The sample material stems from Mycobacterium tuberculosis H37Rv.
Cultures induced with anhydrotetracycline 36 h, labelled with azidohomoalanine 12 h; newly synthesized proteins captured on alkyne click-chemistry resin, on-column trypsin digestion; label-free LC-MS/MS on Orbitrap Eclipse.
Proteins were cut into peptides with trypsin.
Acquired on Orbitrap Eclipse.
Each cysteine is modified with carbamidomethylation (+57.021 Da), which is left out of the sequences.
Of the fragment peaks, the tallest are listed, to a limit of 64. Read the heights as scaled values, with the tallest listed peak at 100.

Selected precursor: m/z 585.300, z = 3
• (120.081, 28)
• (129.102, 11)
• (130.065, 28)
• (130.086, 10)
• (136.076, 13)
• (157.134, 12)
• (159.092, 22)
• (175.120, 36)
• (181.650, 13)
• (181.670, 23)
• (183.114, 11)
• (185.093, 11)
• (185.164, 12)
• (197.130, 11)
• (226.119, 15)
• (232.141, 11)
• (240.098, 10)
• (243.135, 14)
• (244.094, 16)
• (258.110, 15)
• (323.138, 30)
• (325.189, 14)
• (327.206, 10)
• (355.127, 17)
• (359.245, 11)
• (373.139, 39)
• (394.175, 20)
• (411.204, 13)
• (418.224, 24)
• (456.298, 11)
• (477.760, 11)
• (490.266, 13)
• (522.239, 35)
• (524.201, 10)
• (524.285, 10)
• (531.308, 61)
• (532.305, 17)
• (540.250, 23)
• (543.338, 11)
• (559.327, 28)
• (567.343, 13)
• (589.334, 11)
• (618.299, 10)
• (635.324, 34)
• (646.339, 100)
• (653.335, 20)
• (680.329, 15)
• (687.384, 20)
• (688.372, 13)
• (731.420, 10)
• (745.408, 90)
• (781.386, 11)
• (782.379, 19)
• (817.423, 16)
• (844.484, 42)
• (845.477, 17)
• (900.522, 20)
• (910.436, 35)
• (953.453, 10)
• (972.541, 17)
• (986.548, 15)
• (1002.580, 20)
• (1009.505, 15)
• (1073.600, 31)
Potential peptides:
- EPNAQIEQVVDLWGR	very strong
PTMs: none; Calculated mass: 1752.8795 Da; Intensity explained: 53%; Bonds covered: 10 of 14; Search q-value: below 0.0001; Protein's organism: Mycobacterium tuberculosis; Neutral mass: 1752.878 Da; Order not fixed by the main ion series: E1-Q5
Explained peaks: 159.09 immonium W, 175.12 y1+, 232.14 y2+, 243.14 IE internal, 258.11 EQ internal, 323.14 b3-H2O+, 327.21 QVV internal, 394.18 b4-H2O+, 411.20 PNAQ internal, 418.22 y3+, 477.76 y8-H2O++, 522.24 b5-H2O+, 524.29 PNAQI internal, 531.31 y4+, 540.25 b5+, 635.32 b6-H2O+, 646.34 y5+, 653.34 b6+, 745.41 y6+, 782.38 b7+, 844.48 y7+, 910.44 b8+, 972.54 y8+, 1009.51 b9+